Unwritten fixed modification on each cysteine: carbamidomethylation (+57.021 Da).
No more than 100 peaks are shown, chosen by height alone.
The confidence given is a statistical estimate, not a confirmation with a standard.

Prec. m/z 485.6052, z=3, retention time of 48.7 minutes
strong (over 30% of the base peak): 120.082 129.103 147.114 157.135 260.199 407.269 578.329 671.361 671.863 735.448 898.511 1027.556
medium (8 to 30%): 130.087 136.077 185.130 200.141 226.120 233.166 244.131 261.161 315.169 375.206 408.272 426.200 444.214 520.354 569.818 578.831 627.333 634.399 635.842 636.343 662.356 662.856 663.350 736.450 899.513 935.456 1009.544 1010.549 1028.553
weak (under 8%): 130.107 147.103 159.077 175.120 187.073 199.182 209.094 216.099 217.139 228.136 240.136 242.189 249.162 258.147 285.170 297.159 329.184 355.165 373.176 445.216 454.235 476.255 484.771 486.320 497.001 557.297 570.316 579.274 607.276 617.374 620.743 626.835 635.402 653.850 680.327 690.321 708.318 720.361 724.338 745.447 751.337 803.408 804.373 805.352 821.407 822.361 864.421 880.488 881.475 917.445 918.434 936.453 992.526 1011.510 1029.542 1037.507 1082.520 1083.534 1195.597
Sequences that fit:
1) IADKEYTNIFLK (confidence 99%)
Modified residues: none; Elemental formula: C68H107N15O20; Error: +8.3 ppm; Intensity explained: 85%; Bonds covered: 11 of 11; From protein: Coagulation factor IX (F9, P00740); Protein positions: 336-347
Peak annotations: 120.082 = immonium F, 129.103 = y1-H2O, 130.087 = y1-NH3, 130.107 = y1-H2O iso1, 136.077 = immonium Y, 147.114 = y1, 157.135 = a2, 159.077 = internal AD-CO, 185.130 = b2, 187.073 = internal AD, 200.141 = internal NI-CO, 216.099 = internal TN, 228.136 = internal NI, 233.166 = internal IF-CO, 240.136 = internal KE-H2O, 242.189 = y2-H2O, 244.131 = internal DK, 258.147 = internal KE, 260.199 = y2, 261.161 = internal IF, 315.169 = internal ADK, 329.184 = internal TNI, 355.165 = internal DKE-H2O, 373.176 = internal DKE, 375.206 = internal NIF, 407.269 = y3, 408.272 = y3 iso1, 444.214 = internal ADKE, 445.216 = internal ADKE iso1, 476.255 = internal TNIF, 520.354 = y4, 557.297 = b5, 569.818 = y9-NH3 2+, 570.316 = y9-NH3 2+ iso1, 578.329 = y9 2+, 578.831 = y9 2+ iso1, 617.374 = y5-NH3, 626.835 = y10-H2O 2+, 627.333 = y10-NH3 2+, 634.399 = y5, 635.402 = y5 iso1, 635.842 = y10 2+, 636.343 = y10 2+ iso1, 662.356 = y11-H2O 2+, 662.856 = y11-H2O 2+ iso1, 671.361 = y11 2+, 671.863 = y11 2+ iso1, 720.361 = b6, 735.448 = y6, 736.450 = y6 iso1, 803.408 = b7-H2O, 821.407 = b7, 898.511 = y7, 899.513 = y7 iso1, 917.445 = b8-H2O, 918.434 = b8-NH3, 935.456 = b8, 936.453 = b8 iso1, 1009.544 = y8-H2O, 1010.549 = y8-H2O iso1, 1027.556 = y8, 1028.553 = y8 iso1

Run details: Sample from Homo sapiens. These are HCD spectra.